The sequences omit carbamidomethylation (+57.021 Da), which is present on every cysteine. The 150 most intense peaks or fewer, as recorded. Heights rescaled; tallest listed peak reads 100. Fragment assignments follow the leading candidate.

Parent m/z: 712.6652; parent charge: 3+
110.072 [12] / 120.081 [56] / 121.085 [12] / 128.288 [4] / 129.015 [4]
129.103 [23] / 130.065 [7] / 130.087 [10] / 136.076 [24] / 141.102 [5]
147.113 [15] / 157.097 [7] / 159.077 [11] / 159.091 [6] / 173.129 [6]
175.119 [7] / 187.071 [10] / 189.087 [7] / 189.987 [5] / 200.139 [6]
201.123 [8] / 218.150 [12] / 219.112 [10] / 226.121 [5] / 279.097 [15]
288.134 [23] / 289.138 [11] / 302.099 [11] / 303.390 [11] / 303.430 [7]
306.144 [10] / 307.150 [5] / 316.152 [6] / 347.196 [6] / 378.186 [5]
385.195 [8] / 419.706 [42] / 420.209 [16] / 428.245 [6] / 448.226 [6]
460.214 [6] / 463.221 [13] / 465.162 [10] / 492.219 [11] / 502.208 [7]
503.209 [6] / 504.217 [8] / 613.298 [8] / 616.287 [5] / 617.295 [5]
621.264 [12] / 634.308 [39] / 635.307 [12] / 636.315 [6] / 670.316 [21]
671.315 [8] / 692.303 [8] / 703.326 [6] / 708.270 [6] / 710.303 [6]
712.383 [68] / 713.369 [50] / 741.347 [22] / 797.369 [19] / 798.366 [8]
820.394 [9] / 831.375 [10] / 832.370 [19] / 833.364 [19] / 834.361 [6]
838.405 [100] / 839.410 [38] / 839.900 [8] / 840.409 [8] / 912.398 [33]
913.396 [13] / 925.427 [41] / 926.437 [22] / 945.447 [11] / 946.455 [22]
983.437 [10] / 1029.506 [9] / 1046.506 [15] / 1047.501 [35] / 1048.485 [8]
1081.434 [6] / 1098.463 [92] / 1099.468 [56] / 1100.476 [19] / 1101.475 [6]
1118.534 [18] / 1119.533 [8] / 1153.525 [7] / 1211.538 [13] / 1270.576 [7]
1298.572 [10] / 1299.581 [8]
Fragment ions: 147.113: y1 +K, 218.150: y2 +A, 347.196: y3 +E, 613.298: y5 +HE, 670.316: y6 +G, 741.347: y7 +A, 838.405: y8 +P, 419.706: y8(2+), 925.427: y9 +S, 463.221: y9(2+), 1153.525: y11 +DL, 448.226: b4, 634.308: b5 +W, 797.369: b6 +Y, 912.398: b7 +D, 983.437: b8 +A, 492.219: b8(2+), 1098.463: b9 +D, 1211.538: b10 +L, 1298.572: b11 +S, 129.103: y1-H2O, 130.087: y1-NH3, 200.139: y2-H2O, 201.123: y2-NH3, 820.394: y8-H2O, 616.287: b5-H2O, 1081.434: b9-NH3, 1270.576: a11, 159.077: int. DA-CO, 187.071: int. DA, 279.097: int. YD, 302.099: int. DAD, 316.152: int. DLS, 465.162: int. YDAD, 621.264: int. PAGHEE, 110.072: imm. H, 120.081: imm. F, 136.076: imm. Y, 159.091: imm. W, 121.085: imm. F iso1, 420.209: y8(2+) iso1, 635.307: b5 iso1, 636.315: b5 iso2, 671.315: y6 iso1, 798.366: b6 iso1, 839.410: y8 iso1, 840.409: y8 iso2, 913.396: b7 iso1, 926.437: y9 iso1, 1099.468: b9 iso1, 1100.476: b9 iso2, 1101.475: b9 iso3, 1299.581: b11 iso1
Call: RFSGWYDADLSPAGHEEAK
Probability: 0.99
Precursor error: +1.4 ppm | Matched intensity: 66% | Cleavages seen: 14 of 18 | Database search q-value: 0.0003 | From protein: Phosphoglycerate mutase 1 (PGAM1, P18669) | Position in protein: 21-39 | Protein's organism: Homo sapiens | Order not fixed by the main ion series: R1-G4, H15-E16

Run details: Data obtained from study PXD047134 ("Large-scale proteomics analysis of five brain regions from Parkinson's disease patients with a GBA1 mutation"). Sample: Homo sapiens. Conditions of this sample: material: brain tissue; clinical group: idiopathic Parkinson's disease. Peptides were generated by digestion with trypsin. Acquired on Q Exactive HF with HCD.